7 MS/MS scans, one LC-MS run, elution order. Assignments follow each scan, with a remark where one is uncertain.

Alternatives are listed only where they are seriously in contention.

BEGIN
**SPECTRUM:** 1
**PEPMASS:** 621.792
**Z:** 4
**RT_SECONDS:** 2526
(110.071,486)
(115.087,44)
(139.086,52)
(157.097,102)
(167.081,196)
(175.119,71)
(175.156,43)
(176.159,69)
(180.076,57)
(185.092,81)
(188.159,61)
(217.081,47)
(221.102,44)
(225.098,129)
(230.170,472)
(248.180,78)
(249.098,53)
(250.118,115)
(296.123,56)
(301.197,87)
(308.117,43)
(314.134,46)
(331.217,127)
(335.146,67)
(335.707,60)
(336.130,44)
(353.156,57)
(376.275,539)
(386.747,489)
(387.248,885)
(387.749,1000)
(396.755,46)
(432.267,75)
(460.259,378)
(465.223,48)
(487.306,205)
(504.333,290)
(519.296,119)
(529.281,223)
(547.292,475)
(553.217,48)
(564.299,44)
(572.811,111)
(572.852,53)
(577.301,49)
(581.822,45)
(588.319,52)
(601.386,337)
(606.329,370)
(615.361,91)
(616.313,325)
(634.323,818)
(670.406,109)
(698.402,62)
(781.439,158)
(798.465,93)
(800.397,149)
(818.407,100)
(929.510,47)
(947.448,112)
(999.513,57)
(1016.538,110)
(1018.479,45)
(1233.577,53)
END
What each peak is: H immonium at 110.071, internal SP-CO at 157.097, internal SP-H2O at 167.081, internal SP at 185.092, internal ES at 217.081, internal HS at 225.098, intact tag at 230.170, internal PSE-H2O at 296.123, y3++ at 301.197, internal PSE at 314.134, b1 at 331.217, internal SQH-H2O at 335.146, y4-H3PO4++ at 335.707, internal SQH at 353.156, y1 at 376.275, a2 at 432.267, b2 at 460.259, y2-NH3 at 487.306, y2 at 504.333, a3 at 519.296, b3-H2O at 529.281, b3 at 547.292, y8-H3PO4++ at 577.301, y3 at 601.386, a4 at 606.329, b4-H2O at 616.313, b4 at 634.323, y4-H3PO4 at 670.406, y5-H3PO4 at 798.465, b6-H2O at 800.397, b6 at 818.407, y6-H3PO4 at 929.510, b7 at 947.448, y7-H3PO4 at 1016.538, b8 at 1018.479, b10 at 1233.577
Sequences that fit:
#1 [TMT6plex]-TESSPSEASQHSMQS[Phospho]PQK[TMT6plex] 99%
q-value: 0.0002 | Source protein: Sex comb on midleg-like protein 2 (SCML2, Q9UQR0) | Residues: 253-270 | Precursor neutral mass: 2483.139 Da | Order taken from the database: P5-S6, S9-Q10, H11-S15

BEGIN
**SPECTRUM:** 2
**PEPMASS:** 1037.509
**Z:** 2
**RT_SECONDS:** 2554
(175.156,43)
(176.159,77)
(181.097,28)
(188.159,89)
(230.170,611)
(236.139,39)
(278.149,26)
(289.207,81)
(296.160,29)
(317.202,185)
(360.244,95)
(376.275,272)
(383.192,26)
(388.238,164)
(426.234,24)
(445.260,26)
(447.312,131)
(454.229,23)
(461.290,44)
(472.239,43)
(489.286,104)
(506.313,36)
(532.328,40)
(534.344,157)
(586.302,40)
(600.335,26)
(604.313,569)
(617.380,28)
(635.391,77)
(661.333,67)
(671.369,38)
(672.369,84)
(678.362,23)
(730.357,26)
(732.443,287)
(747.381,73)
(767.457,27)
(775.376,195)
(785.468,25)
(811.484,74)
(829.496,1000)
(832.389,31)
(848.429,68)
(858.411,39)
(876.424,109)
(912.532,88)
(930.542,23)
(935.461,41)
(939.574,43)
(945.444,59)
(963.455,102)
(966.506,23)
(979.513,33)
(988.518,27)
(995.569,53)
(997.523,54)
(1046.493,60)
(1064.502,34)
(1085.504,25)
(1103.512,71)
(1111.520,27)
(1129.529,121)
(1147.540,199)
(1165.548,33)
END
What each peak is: intact tag at 230.170, internal PPT-H2O at 278.149, a1 at 289.207, internal PPT at 296.160, b1 at 317.202, a2 at 360.244, y1 at 376.275, internal PPTS at 383.192, b2 at 388.238, y2 at 447.312, internal PPTSA at 454.229, a3 at 461.290, b3 at 489.286, y3 at 534.344, b4-H2O at 586.302, b4 at 604.313, y4-H2O at 617.380, y4 at 635.391, b5 at 661.333, y5 at 732.443, a6 at 747.381, b6 at 775.376, y6-H2O at 811.484, y6 at 829.496, a7 at 848.429, b7-H2O at 858.411, b7 at 876.424, y7-H3PO4 at 912.532, a8 at 935.461, b8-H2O at 945.444, b8 at 963.455, precursor-H3PO4++ at 988.518, b9-H2O at 1046.493, b9 at 1064.502, b10-H3PO4 at 1147.540
Sequences that fit:
#1 [TMT6plex]-SATDGNTSTT[Phospho]PPTSAK[TMT6plex] 95%
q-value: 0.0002 | Source protein: Cullin-4B (CUL4B, Q13620) | Residues: 40-55 | Precursor neutral mass: 2073.003 Da | Order taken from the database: none

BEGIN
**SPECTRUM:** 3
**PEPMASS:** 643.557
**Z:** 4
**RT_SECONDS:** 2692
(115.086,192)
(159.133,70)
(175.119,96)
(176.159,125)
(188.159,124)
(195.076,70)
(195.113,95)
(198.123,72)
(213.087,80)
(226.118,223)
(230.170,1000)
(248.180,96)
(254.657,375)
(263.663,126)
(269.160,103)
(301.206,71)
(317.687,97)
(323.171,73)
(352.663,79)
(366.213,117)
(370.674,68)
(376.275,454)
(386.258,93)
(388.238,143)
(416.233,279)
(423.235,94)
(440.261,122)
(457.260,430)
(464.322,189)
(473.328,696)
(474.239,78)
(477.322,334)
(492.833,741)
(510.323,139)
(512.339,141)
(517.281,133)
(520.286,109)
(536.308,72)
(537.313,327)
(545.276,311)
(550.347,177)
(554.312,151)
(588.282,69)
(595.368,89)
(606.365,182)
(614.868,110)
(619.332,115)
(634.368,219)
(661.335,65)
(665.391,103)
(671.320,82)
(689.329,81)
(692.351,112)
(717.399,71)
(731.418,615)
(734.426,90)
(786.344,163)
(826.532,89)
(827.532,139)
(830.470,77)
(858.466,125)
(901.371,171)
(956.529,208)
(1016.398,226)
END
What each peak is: intact tag at 230.170, y1 at 376.275, a2 at 388.238, b2 at 416.233, y4++ at 464.322, y2 at 473.328, y5++ at 492.833, internal GPK[TMT6plex] at 512.339, a3 at 517.281, b3 at 545.276, b5-H3PO4 at 671.320, b6-H3PO4 at 786.344, b7-H3PO4 at 901.371, b8-H3PO4 at 1016.398
Sequences that fit:
#1 [TMT6plex]-GEEGS[Phospho]DDDETENGPK[TMT6plex]PK[TMT6plex] 95%
Source protein: RNA polymerase-associated protein CTR9 homolog (CTR9, Q6PD62) | Residues: 966-982 | Precursor neutral mass: 2570.199 Da | Order taken from the database: G1-E2, G4-N12, P14-K15

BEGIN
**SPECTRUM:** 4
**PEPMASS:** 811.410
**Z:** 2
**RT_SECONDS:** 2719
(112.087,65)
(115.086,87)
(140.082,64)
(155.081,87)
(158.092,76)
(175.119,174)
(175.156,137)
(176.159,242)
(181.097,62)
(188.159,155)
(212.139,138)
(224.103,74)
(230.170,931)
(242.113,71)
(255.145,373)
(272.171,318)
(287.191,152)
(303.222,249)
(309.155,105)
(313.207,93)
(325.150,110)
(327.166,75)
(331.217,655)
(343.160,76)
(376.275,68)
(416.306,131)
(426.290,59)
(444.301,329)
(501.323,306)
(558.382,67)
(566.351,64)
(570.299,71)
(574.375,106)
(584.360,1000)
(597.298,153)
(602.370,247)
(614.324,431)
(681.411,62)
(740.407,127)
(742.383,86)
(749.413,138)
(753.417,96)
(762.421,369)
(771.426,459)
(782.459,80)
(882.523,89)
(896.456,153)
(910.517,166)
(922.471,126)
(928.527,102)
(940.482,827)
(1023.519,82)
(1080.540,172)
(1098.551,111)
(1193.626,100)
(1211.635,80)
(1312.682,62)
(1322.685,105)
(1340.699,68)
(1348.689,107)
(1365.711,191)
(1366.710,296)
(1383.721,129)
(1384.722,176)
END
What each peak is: R-NH3 immonium at 112.087, internal PG at 155.081, y1-NH3 at 158.092, y1 at 175.119, internal PGS-H2O at 224.103, intact tag at 230.170, internal PGS at 242.113, y2-NH3 at 255.145, y2 at 272.171, a1 at 303.222, internal PTQ-H2O at 309.155, internal PTQ at 327.166, b1 at 331.217, internal PGST at 343.160, a2 at 416.306, b2-H2O at 426.290, b2 at 444.301, b3 at 501.323, b4-H3PO4 at 584.360, y6-NH3 at 597.298, y6 at 614.324, b5-H3PO4 at 681.411, y7 at 742.383, precursor-H3PO4++ at 762.421, b6-H3PO4 at 782.459, b7-H3PO4 at 910.517, y9-H2O at 922.471, y9 at 940.482, y10-H3PO4 at 1023.519, y11-H3PO4 at 1080.540, y12-H3PO4 at 1193.626
Sequences that fit:
#1 [TMT6plex]-TLGT[Phospho]PTQPGSTPR 75%
#2 [TMT6plex]-TLGTPT[Phospho]QPGSTPR 25%
The site of the modification is ambiguous.
Source protein: Nucleoporin NUP35 (NUP35, Q8NFH5) | Residues: 270-282 | Precursor neutral mass: 1620.805 Da

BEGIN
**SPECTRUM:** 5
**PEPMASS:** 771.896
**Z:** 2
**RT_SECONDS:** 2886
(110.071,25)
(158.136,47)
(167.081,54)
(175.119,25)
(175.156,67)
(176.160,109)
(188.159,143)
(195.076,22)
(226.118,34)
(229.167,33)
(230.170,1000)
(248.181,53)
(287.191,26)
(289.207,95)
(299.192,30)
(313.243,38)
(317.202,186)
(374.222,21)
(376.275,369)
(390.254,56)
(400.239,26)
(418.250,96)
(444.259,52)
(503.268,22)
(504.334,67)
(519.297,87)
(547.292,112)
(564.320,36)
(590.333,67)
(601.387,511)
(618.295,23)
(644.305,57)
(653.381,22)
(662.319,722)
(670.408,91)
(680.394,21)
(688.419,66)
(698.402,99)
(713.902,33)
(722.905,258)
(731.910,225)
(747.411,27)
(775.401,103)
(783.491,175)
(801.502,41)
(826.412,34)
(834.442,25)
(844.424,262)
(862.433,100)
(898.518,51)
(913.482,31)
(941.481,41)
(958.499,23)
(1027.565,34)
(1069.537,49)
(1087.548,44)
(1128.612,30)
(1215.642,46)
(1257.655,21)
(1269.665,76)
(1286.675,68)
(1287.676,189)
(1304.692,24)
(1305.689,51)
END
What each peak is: internal PQ at 226.118, intact tag at 230.170, a1 at 289.207, b1 at 317.202, y1 at 376.275, a2 at 390.254, b2-H2O at 400.239, b2 at 418.250, y2 at 504.334, a3 at 519.297, b3 at 547.292, y3 at 601.387, b4-H2O at 644.305, b4 at 662.319, y4-H3PO4 at 670.408, precursor-H3PO4++ at 722.905, a5 at 747.411, b5 at 775.401, y5-H3PO4 at 783.491, b6-H3PO4 at 844.424, y6-H3PO4 at 898.518, b7-H3PO4 at 941.481, y7-H3PO4 at 1027.565, b8-H3PO4 at 1069.537, y8-H3PO4 at 1128.612
Sequences that fit:
#1 [TMT6plex]-STEDLS[Phospho]PQK[TMT6plex] 99%
Source protein: Erbin (ERBIN, Q96RT1) | Residues: 852-860 | Precursor neutral mass: 1541.777 Da | Order taken from the database: none

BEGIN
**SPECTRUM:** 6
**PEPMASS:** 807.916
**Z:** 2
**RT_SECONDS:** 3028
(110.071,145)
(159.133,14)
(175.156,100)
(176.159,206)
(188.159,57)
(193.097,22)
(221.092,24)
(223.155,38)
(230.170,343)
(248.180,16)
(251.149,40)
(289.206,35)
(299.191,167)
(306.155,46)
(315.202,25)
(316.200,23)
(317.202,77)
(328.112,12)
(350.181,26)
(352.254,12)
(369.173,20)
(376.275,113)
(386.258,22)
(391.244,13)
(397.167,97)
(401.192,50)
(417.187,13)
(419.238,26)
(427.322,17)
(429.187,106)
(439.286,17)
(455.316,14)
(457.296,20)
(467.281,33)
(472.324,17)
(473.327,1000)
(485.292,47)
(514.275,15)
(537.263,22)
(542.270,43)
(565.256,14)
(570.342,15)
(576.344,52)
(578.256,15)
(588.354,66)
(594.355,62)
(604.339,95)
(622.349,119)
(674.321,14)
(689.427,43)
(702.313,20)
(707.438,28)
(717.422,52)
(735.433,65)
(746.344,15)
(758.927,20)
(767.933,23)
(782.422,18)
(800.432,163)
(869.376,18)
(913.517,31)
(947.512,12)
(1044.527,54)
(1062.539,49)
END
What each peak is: intact tag at 230.170, a1 at 369.173, y1 at 376.275, b1 at 397.167, y2-H2O at 455.316, y2 at 473.327, precursor-H3PO4++ at 758.927, b7-H3PO4 at 1044.527
Sequences that fit:
#1 [TMT6plex]-S[Phospho]VC[Carbamidomethyl]LRGC[Carbamidomethyl]PK[TMT6plex] 45%
#2 another sequence or form 55%
Precursor neutral mass: 1613.817 Da

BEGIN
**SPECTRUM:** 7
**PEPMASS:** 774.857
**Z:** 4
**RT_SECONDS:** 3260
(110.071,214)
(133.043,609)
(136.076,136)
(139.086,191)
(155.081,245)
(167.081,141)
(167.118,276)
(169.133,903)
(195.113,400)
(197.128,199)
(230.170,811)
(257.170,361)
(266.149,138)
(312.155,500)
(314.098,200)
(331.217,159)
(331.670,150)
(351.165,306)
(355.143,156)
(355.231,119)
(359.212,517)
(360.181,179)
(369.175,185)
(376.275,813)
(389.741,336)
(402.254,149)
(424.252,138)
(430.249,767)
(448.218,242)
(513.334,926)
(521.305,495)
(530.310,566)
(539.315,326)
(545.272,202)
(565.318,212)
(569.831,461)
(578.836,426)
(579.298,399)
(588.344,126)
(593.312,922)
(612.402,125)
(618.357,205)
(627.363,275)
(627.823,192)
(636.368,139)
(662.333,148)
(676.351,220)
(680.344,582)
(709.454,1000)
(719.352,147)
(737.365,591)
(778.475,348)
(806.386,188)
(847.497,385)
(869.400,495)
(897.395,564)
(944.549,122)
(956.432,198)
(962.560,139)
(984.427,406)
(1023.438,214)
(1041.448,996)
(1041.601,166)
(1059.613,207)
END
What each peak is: nothing assigned
Sequences that fit: no reliable match
Precursor neutral mass: 3095.399 Da

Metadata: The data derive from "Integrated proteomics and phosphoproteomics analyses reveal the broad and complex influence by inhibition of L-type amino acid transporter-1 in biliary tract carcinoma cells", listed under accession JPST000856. The material is from Homo sapiens. The sample: strain: KKU-100; material: biliary tract cancer cells; extract: IMAC phosphopeptide enrichment. Protease used: trypsin. Analysis was carried out on Q Exactive.